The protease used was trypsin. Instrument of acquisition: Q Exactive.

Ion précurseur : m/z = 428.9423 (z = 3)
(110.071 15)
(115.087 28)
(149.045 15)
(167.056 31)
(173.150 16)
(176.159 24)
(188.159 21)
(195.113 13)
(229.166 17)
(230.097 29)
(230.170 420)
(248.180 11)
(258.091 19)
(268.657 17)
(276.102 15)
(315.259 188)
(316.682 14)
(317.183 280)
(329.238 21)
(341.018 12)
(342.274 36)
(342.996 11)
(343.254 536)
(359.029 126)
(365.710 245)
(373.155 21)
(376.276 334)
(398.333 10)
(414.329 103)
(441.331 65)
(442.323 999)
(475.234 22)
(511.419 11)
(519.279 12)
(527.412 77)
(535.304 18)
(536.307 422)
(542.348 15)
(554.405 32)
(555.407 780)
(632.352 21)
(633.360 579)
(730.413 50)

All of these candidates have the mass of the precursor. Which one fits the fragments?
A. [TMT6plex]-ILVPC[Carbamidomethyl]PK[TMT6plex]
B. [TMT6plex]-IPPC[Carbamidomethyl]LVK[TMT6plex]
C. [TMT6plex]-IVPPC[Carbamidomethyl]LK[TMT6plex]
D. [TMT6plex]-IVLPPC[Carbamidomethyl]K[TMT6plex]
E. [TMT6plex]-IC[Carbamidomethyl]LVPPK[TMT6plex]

Candidate D: [TMT6plex]-IVLPPC[Carbamidomethyl]K[TMT6plex]. Totals of matched b and y ions: 7 for A, 2 for B, 3 for C, 10 for D and 2 for E.

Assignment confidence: 99%
Matched peaks: 195.113 = PP internal | 230.097 = PC[Carbamidomethyl]-CO internal | 230.170 = whole tag | 258.091 = PC[Carbamidomethyl] internal | 268.657 = y2^2+ | 315.259 = a1 | 317.183 = y3^2+ | 343.254 = b1 | 365.710 = y4^2+ | 376.276 = y1 | 414.329 = a2 | 442.323 = b2 | 519.279 = y2-NH3 | 527.412 = a3 | 536.307 = y2 | 555.407 = b3 | 633.360 = y3 | 730.413 = y4